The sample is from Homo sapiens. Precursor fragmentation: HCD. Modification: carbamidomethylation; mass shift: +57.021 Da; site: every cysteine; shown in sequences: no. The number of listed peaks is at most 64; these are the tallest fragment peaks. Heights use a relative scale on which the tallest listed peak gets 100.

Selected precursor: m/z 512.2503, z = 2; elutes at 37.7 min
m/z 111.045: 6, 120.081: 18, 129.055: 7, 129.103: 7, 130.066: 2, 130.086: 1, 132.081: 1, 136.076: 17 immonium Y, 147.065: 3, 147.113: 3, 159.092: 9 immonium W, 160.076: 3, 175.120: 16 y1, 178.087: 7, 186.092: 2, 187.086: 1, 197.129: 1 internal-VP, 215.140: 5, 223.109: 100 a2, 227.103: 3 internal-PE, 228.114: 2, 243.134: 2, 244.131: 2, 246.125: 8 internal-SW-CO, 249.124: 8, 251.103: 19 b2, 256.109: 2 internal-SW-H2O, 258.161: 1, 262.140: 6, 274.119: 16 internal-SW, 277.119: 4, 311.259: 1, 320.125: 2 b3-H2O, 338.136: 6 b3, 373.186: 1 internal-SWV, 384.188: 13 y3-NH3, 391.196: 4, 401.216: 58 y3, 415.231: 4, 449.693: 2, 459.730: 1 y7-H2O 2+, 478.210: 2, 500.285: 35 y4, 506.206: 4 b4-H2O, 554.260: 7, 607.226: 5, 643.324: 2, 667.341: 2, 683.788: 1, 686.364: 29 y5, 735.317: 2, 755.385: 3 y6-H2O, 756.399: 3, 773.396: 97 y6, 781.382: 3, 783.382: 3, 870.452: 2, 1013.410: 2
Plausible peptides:
1. SYSWVPER (99%)
PTMs: none | Precursor mass error: +3.8 ppm | From protein: Complement component C1q receptor (CD93, Q9NPY3) | Protein positions: 627-634